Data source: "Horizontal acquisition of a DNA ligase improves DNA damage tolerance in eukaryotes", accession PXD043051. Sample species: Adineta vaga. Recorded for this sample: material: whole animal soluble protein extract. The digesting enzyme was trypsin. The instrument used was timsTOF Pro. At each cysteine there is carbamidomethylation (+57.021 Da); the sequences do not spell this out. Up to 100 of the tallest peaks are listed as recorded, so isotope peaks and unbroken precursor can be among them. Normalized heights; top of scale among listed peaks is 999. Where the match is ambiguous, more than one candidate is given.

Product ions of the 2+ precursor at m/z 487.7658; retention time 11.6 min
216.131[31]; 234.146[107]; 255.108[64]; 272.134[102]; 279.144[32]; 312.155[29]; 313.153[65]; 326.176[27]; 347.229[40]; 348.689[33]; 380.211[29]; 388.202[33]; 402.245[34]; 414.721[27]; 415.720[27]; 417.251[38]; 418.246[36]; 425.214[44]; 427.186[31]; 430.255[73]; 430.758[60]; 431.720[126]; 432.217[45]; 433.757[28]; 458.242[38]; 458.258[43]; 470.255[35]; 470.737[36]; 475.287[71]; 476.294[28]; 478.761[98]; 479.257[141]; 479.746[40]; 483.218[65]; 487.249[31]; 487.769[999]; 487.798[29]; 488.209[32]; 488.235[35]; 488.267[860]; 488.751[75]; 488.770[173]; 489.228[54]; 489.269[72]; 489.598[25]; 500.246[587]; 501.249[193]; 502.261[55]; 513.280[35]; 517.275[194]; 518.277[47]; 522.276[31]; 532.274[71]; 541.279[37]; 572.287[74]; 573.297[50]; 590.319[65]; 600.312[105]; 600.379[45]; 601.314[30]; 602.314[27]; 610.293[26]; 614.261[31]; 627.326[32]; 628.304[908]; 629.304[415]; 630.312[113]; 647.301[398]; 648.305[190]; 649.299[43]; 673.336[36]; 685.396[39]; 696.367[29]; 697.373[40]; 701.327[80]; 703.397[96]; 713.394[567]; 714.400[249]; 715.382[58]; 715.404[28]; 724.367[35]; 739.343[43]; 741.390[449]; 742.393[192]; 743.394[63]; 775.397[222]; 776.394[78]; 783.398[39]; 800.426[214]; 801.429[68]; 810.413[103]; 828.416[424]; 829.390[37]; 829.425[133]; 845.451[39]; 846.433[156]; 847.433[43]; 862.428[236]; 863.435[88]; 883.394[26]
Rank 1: DRIDQLSK 99%
Mods: none | Precursor mass error: -2.3 ppm | Cleavages seen: 7 of 7 | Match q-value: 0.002 | Stretches of unproven order: none
Ion assignments:
216.131,y2-H2O
234.146,y2
255.108,b2-NH3
272.134,b2
347.229,y3
414.721,b7++
430.255,y7++
430.758,y7++ isotope
458.258,y4-NH3
475.287,y4
476.294,y4 isotope
478.761,parent-H2O++
479.257,parent-NH3++
483.218,b4-NH3
487.769,parent++
500.246,b4
501.249,b4 isotope
513.280,internal RIDQ
573.297,y5-NH3
590.319,y5
600.312,a5
601.314,a5 isotope
610.293,b5-H2O
628.304,b5
629.304,b5 isotope
630.312,b5 2nd isotope
685.396,y6-H2O
703.397,y6
713.394,a6
714.400,a6 isotope
715.404,a6 2nd isotope
724.367,b6-NH3
741.390,b6
742.393,b6 isotope
743.394,b6 2nd isotope
800.426,a7
801.429,a7 isotope
810.413,b7-H2O
828.416,b7
829.425,b7 isotope